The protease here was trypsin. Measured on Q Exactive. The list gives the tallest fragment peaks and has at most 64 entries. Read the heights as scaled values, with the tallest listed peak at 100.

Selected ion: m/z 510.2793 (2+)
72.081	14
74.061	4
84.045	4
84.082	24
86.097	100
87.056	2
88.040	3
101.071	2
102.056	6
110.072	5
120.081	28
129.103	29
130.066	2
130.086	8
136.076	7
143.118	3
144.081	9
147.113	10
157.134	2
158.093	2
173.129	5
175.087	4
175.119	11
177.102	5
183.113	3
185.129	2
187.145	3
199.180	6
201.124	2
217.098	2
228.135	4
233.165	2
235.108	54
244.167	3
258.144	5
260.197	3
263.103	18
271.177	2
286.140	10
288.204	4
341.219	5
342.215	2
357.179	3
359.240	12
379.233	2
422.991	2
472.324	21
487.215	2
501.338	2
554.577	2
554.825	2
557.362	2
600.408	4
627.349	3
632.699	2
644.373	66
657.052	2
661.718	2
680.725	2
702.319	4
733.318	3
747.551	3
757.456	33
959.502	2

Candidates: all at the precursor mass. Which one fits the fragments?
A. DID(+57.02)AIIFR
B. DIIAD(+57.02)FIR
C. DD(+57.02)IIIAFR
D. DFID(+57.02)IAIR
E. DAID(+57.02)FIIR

DFID(+57.02)IAIR, candidate D.

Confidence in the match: fairly confident
What each peak is: 86.097 imm. L/I, 88.040 a1, 120.081 imm. F, 157.134 internal-IA-CO, 158.093 y1-NH3, 175.119 y1, 185.129 internal-IA, 235.108 a2, 258.144 internal-ID(+57.02)-CO, 263.103 b2, 271.177 y2-NH3, 286.140 internal-ID(+57.02), 288.204 y2, 342.215 y3-NH3, 357.179 internal-D(+57.02)IA, 359.240 y3, 379.233 y6(2+), 472.324 y4, 627.349 y5-NH3, 644.373 y5, 757.456 y6